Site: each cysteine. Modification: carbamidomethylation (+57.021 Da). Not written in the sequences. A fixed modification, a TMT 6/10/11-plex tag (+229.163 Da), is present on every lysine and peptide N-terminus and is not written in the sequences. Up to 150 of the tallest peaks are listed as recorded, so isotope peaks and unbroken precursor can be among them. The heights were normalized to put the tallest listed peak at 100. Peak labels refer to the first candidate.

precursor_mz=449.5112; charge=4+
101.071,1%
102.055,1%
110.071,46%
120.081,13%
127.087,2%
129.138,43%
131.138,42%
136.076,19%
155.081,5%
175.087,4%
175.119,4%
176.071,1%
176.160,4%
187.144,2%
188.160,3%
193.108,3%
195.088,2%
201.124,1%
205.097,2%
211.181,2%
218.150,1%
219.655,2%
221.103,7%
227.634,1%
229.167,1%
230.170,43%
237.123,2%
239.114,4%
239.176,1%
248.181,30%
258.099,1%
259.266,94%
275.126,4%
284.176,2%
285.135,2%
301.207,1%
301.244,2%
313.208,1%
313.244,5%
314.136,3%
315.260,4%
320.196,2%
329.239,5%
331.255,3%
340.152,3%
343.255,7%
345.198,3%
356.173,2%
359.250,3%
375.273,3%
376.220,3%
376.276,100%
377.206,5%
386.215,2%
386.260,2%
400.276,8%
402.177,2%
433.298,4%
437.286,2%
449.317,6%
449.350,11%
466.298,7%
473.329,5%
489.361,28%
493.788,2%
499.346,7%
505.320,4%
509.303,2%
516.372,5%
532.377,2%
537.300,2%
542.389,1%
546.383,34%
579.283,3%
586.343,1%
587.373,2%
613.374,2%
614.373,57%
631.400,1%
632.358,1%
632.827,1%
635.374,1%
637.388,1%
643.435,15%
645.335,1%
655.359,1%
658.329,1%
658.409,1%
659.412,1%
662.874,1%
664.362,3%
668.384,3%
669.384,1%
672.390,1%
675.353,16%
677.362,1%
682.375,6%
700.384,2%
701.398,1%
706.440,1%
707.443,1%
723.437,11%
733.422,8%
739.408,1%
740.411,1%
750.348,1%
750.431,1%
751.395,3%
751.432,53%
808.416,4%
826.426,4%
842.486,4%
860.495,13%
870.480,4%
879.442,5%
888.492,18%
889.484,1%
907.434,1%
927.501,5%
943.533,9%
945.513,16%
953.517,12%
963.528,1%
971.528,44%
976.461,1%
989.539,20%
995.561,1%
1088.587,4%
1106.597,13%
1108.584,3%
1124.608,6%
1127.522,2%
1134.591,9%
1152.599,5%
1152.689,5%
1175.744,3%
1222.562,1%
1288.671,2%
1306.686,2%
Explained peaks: y1 (376.276); b4 (614.373); b5 (751.432); immonium H (110.071); b7-18 (971.528); tag reporter (129.138); whole tag (230.170); tag reporter (131.138); y3 (546.383); y2 (489.361); b7 (989.539); immonium Y (136.076); b6 (888.492); y4 (643.435); a6 (860.495); a5 (723.437); b8-18 (1134.591); b5-18 (733.422); b2 (400.276); b1 (343.255); b3 (499.346); int HT-18 (221.103); a8 (1124.608); b8 (1152.599); int PG (155.081); int HT (239.114); b6-18 (870.480); int HH (275.126); a1 (315.260); y1-17 (359.250); b5^2 (376.220); int PG-28 (127.087); b10-18 (1288.671); b10 (1306.686); int HTY (402.177)
Potential peptides:
  IGVDHHTYPGLK (almost certain, 99%)
Modified residues: only the fixed ones
Matched intensity: 61%
Cleavages seen: 11 of 11
From protein: Uncharacterized HTH-type transcriptional regulator YdeF (ydeF, P96663)
Taxon: Bacillus subtilis
Precursor neutral mass: 1794.016 Da
Order taken from the database: none

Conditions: Organism: Bacillus subtilis PY79. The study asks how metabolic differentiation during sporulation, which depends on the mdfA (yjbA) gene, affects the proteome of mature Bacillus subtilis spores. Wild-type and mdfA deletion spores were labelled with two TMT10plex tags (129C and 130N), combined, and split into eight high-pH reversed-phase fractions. Sample details: strain: PY79; material: mature spores; extract: high pH reversed-phase peptide fraction; fraction: 5. The digest was prepared with trypsin. Acquired on Orbitrap Fusion.